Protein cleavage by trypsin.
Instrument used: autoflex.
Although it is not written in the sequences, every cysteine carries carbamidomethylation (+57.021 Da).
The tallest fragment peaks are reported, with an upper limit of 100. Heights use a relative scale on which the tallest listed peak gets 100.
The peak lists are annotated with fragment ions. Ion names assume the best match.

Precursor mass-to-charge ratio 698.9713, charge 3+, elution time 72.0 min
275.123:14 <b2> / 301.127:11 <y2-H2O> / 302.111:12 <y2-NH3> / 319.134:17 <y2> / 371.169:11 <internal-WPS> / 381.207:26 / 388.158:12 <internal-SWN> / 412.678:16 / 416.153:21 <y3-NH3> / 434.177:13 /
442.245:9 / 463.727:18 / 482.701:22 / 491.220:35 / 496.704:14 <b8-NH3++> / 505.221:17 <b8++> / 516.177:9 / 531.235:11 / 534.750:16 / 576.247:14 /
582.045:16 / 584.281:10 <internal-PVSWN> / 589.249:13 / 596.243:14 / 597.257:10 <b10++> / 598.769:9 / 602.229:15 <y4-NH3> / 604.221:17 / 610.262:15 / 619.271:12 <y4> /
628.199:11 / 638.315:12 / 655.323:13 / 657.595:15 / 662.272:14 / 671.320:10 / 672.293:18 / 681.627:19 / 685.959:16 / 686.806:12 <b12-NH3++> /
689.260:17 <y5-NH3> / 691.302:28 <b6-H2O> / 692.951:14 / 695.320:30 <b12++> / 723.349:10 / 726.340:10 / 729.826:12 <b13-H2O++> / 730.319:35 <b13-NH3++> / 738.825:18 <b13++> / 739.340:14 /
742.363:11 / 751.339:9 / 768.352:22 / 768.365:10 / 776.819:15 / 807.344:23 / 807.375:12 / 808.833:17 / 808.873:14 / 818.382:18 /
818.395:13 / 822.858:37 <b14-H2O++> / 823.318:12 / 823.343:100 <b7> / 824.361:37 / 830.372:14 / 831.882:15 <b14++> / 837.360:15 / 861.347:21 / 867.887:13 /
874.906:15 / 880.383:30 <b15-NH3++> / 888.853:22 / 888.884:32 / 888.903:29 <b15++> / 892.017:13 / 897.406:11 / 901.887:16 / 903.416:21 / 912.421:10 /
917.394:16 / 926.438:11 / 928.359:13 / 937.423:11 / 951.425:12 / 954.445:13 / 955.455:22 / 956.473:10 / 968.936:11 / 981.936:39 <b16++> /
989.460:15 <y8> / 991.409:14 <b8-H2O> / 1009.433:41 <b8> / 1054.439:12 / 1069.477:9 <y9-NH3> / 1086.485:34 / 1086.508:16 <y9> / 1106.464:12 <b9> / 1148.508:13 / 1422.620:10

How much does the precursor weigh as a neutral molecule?
Multiplying (m/z − 1.00728) by 3 gives a neutral mass of 2093.892 Da.

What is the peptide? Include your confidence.
HHEGFTNWPSPVSWNWN (prob. 99%)